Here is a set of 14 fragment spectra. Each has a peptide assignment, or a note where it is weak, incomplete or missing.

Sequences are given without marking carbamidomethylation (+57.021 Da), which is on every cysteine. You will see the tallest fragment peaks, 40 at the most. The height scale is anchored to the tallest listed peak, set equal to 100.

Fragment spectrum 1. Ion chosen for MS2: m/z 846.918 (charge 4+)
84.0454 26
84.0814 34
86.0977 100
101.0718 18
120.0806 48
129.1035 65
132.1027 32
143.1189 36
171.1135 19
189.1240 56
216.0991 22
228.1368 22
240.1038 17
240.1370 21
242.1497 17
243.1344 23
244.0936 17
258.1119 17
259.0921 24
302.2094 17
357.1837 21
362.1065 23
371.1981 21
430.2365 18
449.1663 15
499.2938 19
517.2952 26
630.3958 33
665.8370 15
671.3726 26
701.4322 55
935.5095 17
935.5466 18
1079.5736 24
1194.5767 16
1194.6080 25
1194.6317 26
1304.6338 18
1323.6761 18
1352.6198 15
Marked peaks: y4 at 517.2952 | y6 at 701.4322 | y8 at 935.5095 | y10 at 1079.5736 | y11 at 1194.6080 | b2 at 228.1368 | y1-H2O at 129.1035 | y4-H2O at 499.2938 | y12-H2O at 1304.6338 | Imm-E-H2O at 84.0454 | Imm-K-NH3 at 84.0814 | Imm-L/I at 86.0977 | Imm-Q at 101.0718 | Imm-F at 120.0806
Hits:
- INSCFSANTVEEIIENLQQDGSSFALEQLK | 60%

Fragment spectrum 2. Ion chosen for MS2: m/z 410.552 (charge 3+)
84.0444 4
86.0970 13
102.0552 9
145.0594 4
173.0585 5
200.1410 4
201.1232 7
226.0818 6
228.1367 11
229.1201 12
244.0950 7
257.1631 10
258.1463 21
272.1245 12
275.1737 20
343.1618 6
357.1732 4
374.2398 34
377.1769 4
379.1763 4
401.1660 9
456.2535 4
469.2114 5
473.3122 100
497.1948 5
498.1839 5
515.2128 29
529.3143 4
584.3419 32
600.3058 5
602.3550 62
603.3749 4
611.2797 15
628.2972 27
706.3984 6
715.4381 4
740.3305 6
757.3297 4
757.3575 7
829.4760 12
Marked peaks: y2 at 275.1737 | y3 at 374.2398 | y4 at 473.3122 | y5 at 602.3550 | y6 at 715.4381 | y7 at 829.4760 | b2 at 173.0585 | b3 at 272.1245 | b4 at 401.1660 | b5 at 515.2128 | b6 at 628.2972 | b7 at 757.3297 | y2-H2O at 257.1631 | y2-NH3 at 258.1463 | y5-H2O at 584.3419 | b5-H2O at 497.1948 | b5-NH3 at 498.1839 | b6-NH3 at 611.2797 | a2 at 145.0594 | a6 at 600.3058 | internal NI-CO at 200.1410 | internal VE-CO at 201.1232 | internal EN-H2O at 226.0818 | internal NI at 228.1367 | internal VE at 229.1201 | internal EN at 244.0950 | internal VEN at 343.1618 | Imm-E-H2O at 84.0444 | Imm-L/I at 86.0970 | Imm-E at 102.0552
Hits:
- GDVENIEVVQK | 99%

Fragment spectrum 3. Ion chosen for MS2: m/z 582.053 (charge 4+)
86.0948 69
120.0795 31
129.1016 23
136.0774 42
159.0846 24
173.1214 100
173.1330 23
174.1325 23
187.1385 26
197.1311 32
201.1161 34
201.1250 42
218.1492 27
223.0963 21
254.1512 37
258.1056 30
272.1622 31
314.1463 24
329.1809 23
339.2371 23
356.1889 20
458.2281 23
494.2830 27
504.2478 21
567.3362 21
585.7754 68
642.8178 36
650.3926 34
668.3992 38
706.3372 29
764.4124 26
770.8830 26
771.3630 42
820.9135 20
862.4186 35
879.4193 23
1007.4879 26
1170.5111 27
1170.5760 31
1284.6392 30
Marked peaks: y2 at 218.1492 | y6 at 764.4124 | y7 at 879.4193 | y8 at 1007.4879 | y8^2+ at 504.2478 | y9 at 1170.5760 | y9^2+ at 585.7754 | y12^2+ at 770.8830 | b2 at 201.1250 | y1-H2O at 129.1016 | y7-NH3 at 862.4186 | b7-H2O at 668.3992 | internal LGT-H2O at 254.1512 | internal LGT at 272.1622 | Imm-L/I at 86.0948 | Imm-F at 120.0795 | Imm-Y at 136.0774
Hits:
- SILGTLTVEQIYQDRDQFAK | 90%

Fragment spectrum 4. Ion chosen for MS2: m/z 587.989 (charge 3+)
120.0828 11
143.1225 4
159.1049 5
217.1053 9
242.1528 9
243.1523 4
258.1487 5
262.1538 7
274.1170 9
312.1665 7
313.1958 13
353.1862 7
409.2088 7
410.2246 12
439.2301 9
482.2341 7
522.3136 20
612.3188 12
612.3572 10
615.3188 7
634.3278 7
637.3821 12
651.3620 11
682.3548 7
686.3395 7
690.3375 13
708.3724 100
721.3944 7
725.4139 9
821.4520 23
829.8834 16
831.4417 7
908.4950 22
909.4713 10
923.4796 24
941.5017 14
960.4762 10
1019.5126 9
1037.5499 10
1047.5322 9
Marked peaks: y2 at 262.1538 | y4 at 522.3136 | y5 at 651.3620 | y6 at 708.3724 | y7 at 821.4520 | y8 at 908.4950 | b2 at 242.1528 | b3 at 313.1958 | b7 at 725.4139 | b9 at 941.5017 | y5-NH3 at 634.3278 | y9-H2O at 1019.5126 | b9-H2O at 923.4796 | b10-NH3 at 1037.5499 | internal SIG at 258.1487 | Imm-F at 120.0828
Hits:
- LQAIGELESIGELFSR | 90%

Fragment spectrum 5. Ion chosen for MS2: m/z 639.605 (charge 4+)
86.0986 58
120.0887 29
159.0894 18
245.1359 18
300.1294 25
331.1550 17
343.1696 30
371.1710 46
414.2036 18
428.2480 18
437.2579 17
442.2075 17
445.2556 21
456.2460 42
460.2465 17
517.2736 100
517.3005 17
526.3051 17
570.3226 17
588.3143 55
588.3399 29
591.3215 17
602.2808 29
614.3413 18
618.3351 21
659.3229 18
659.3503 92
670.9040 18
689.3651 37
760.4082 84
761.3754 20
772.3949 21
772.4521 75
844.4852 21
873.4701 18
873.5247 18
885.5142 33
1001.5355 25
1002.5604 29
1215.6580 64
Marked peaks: y6 at 460.2465 | y7 at 517.2736 | y8 at 588.3143 | y9 at 659.3503 | y11 at 885.5142 | b5 at 526.3051 | b6 at 689.3651 | b7 at 760.4082 | b8 at 873.4701 | b9 at 1001.5355 | b11 at 1215.6580 | y14-NH3^2+ at 570.3226 | internal LQVD at 456.2460 | Imm-L/I at 86.0986
Hits:
- APFPLYALQVDPSTGLLIAAGGGGAAK | 90%

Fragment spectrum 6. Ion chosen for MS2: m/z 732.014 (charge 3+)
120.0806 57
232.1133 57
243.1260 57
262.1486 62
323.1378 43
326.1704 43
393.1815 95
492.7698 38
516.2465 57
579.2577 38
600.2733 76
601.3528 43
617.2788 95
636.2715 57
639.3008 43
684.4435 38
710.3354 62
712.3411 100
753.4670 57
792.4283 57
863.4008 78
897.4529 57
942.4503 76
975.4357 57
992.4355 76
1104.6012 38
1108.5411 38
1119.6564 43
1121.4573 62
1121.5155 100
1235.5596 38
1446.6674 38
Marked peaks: y3 at 393.1815 | y4 at 579.2577 | y5 at 636.2715 | y7 at 863.4008 | y8 at 992.4355 | y9 at 1121.5155 | b5 at 617.2788 | y8-NH3 at 975.4357 | y12-H2O at 1446.6674 | b6-H2O at 712.3411 | b8-H2O at 942.4503 | a2 at 232.1133
Hits:
- CVQQTIETIEENIGWMDK | 90%

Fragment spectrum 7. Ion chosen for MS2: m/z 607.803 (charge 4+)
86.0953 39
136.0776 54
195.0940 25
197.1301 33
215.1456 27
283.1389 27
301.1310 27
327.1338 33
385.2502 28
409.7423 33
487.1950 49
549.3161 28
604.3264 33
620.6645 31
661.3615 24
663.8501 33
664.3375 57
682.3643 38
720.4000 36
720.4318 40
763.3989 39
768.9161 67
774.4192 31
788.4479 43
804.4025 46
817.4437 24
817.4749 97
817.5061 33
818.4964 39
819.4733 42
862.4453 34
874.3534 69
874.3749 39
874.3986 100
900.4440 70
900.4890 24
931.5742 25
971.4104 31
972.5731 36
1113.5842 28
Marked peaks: y6 at 664.3375 | y7 at 763.3989 | y8 at 900.4440 | y10 at 1113.5842 | y12^2+ at 663.8501 | y13^2+ at 720.4000 | y14^2+ at 768.9161 | y17^3+ at 620.6645 | b7-H2O at 874.3749 | b8-H2O at 971.4104 | internal YHGE at 487.1950 | Imm-L/I at 86.0953 | Imm-Y at 136.0776
Hits:
- ELYYHGEPLNVNVHVTNNSTK | 90%

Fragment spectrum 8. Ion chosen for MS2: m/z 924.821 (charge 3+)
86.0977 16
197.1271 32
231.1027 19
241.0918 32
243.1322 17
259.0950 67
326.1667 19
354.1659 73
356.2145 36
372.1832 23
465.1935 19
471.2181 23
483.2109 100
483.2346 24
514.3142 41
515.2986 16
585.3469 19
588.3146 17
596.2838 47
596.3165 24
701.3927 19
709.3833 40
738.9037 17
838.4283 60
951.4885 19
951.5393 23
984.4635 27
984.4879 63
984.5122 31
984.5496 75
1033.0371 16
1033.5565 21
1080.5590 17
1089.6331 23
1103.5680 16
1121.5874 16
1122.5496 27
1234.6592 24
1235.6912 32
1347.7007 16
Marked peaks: y6 at 585.3469 | y10 at 984.5122 | y11 at 1121.5874 | y12 at 1234.6592 | y14^2+ at 738.9037 | b3 at 354.1659 | b4 at 483.2109 | b5 at 596.2838 | b6 at 709.3833 | b7 at 838.4283 | b8 at 951.4885 | y11-H2O at 1103.5680 | y20-NH3^2+ at 1080.5590 | b4-H2O at 465.1935 | a2 at 197.1271 | a3 at 326.1667 | internal EE at 259.0950 | Imm-L/I at 86.0977
Hits:
- (pyro)-QIEELLELLMTEILHPSSQAPNGVK | 90%

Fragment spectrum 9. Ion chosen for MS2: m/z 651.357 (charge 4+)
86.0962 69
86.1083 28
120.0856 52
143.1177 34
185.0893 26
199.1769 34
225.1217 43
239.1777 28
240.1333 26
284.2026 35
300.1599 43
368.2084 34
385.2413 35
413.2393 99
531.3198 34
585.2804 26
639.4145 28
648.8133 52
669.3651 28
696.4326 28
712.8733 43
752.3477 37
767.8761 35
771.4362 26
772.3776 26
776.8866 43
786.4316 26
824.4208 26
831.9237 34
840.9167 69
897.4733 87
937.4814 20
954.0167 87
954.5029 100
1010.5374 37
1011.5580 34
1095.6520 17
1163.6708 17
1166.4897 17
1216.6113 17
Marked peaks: y10^2+ at 648.8133 | y12^2+ at 776.8866 | y13^2+ at 840.9167 | y16^2+ at 1010.5374 | b3 at 284.2026 | b7 at 696.4326 | y6-NH3 at 772.3776 | y12-H2O^2+ at 767.8761 | a2 at 143.1177 | internal LLGE at 413.2393 | Imm-L/I at 86.0962
Hits:
- GLLGELILLQQQIQEHEEEARR | 60%

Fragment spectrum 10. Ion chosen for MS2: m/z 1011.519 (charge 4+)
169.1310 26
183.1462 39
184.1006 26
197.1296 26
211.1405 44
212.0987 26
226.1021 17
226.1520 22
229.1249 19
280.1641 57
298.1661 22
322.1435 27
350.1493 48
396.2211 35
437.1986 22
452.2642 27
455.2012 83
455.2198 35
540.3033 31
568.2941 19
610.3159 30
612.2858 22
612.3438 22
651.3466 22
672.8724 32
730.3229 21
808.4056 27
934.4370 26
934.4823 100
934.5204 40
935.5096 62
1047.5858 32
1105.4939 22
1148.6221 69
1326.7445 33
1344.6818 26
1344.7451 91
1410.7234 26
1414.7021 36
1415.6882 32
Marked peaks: y6 at 610.3159 | y9 at 934.4823 | y10 at 1047.5858 | y11 at 1148.6221 | y13 at 1344.7451 | y13^2+ at 672.8724 | b2 at 350.1493 | y13-H2O at 1326.7445 | internal PNIA at 396.2211 | internal PLEDL at 568.2941
Hits:
- YWGTPIPIVHCPVCGPTPVPLEDLPVTLPNIASFTGK | 60%

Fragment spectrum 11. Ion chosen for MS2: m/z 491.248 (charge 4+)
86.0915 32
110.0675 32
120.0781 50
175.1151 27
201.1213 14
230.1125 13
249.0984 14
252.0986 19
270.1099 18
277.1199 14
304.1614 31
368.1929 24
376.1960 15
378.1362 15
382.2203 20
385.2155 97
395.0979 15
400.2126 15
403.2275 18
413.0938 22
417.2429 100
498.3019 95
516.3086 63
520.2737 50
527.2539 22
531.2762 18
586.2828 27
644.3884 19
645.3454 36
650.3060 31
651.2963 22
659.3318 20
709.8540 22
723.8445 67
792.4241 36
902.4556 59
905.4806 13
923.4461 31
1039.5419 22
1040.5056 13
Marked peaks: y2 at 304.1614 | y3 at 417.2429 | y4 at 516.3086 | y5 at 645.3454 | y6 at 792.4241 | b3 at 385.2155 | b4 at 498.3019 | b7 at 902.4556 | b8 at 1039.5419 | b8^2+ at 520.2737 | b10^2+ at 659.3318 | b11^2+ at 723.8445 | y3-NH3 at 400.2126 | y9-H2O^2+ at 586.2828 | b3-NH3 at 368.1929 | b10-H2O^2+ at 650.3060 | internal FE at 277.1199 | Imm-F at 120.0781
Hits:
- RLDLFQEHMFEVLER | 99%

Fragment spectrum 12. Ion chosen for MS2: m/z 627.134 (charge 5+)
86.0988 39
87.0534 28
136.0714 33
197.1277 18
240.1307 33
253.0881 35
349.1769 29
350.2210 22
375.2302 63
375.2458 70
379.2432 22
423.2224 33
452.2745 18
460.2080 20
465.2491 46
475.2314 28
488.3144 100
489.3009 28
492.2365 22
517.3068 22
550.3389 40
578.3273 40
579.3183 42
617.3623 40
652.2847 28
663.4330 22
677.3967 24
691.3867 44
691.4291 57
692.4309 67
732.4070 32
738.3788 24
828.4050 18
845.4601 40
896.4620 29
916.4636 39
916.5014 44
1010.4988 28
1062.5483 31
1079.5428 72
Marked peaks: y3 at 375.2302 | y4 at 488.3144 | y5 at 617.3623 | y7 at 845.4601 | y7^2+ at 423.2224 | y8 at 916.5014 | y9 at 1079.5428 | b3 at 350.2210 | b4 at 465.2491 | b5 at 578.3273 | y7-NH3 at 828.4050 | Imm-L/I at 86.0988
Hits:
- LVHDLLPPEVCSLLNPAAIYANNEISLR | 90%

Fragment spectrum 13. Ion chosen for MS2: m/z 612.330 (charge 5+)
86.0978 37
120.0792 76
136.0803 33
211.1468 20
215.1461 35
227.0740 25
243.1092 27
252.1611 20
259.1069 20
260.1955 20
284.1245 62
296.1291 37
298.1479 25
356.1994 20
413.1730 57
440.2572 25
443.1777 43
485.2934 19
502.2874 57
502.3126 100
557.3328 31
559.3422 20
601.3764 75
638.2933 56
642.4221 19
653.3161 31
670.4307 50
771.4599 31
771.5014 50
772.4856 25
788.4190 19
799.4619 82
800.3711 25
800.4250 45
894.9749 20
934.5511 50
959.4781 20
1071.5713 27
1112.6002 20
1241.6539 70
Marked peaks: y2 at 260.1955 | y6 at 601.3764 | y8 at 771.4599 | y9 at 934.5511 | b5 at 557.3328 | b6 at 670.4307 | b7 at 799.4619 | b10 at 1112.6002 | b11 at 1241.6539 | a6 at 642.4221 | internal GAN at 243.1092 | internal PAD at 284.1245 | internal PADE at 413.1730 | internal EPSE at 443.1777 | internal PSEEPL at 653.3161 | Imm-L/I at 86.0978 | Imm-F at 120.0792
Hits:
- KLDVTIEPSEEPLFPADELYGIVGANLK | 90%

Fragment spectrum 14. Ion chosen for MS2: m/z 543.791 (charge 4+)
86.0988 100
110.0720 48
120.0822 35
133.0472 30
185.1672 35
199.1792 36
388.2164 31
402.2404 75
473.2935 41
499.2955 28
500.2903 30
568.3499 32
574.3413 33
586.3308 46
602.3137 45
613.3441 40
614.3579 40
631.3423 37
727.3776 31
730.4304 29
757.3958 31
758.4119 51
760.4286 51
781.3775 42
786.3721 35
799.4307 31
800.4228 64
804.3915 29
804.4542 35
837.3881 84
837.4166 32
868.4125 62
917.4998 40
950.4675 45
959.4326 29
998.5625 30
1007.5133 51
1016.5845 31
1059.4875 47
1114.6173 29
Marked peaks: y3 at 402.2404 | y10 at 1114.6173 | y15^2+ at 837.4166 | b4 at 499.2955 | b5 at 613.3441 | b8 at 959.4326 | y7-NH3 at 786.3721 | Imm-L/I at 86.0988
Hits:
- RLTQNADCVVVLDNTALNR | 90%

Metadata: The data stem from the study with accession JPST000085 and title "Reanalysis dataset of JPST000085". Organism: Homo sapiens. Deep single-shot proteome profiling of a human induced pluripotent stem cell line using a two-meter monolithic silica C18 capillary column without prefractionation. There are no experimental groups; runs appear to be repeated analyses of three samples. Enzyme used for proteolysis: trypsin. Acquisition instrument: TripleTOF 5600.